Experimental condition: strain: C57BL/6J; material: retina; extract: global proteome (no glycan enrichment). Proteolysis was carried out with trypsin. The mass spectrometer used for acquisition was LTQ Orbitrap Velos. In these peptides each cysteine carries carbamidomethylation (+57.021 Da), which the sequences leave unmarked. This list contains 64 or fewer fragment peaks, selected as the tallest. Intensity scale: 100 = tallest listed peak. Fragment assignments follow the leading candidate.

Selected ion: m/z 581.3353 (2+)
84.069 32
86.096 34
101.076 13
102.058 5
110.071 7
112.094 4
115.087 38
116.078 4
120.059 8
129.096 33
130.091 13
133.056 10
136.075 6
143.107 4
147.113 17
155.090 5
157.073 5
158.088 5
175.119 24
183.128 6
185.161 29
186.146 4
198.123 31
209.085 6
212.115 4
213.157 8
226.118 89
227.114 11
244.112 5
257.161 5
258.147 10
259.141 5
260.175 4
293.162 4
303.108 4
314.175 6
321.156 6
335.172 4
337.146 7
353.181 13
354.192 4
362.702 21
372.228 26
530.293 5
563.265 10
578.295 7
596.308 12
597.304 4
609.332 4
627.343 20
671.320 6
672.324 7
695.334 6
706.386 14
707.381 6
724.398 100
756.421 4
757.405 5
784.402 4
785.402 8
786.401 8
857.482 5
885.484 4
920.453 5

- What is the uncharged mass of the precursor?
  Take the m/z, subtract 1.00728, multiply what remains by 2, and you get 1160.656 Da.

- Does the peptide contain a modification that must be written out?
  No.

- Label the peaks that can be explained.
  m/z 147.113: y1 +K
m/z 372.228: y3 +PQ
m/z 530.293: y5 +GT
m/z 627.343: y6 +P
m/z 314.175: y6²⁺
m/z 724.398: y7 +P
m/z 362.702: y7²⁺
m/z 213.157: b2 +VL
m/z 257.161: y2-H2O
m/z 258.147: y2-NH3
m/z 609.332: y6-H2O
m/z 706.386: y7-H2O
m/z 707.381: y7-NH3
m/z 354.192: y7-NH3²⁺
m/z 185.161: a2
m/z 353.181: int. PPGT
m/z 578.295: int. PQPPGT
m/z 86.096: imm L/I

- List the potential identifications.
  VLPQPPGTPQK [0.99]

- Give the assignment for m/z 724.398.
  You are looking at y7 at m/z 724.398, which corresponds to the last 7 residues (PPGTPQK), charge 1+.

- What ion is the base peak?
  Identity of m/z 724.398: y7 - the last 7 residues (PPGTPQK), charge 1+.

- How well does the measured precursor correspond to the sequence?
  Against the calculated m/z of 581.3350, the error is +0.6 ppm.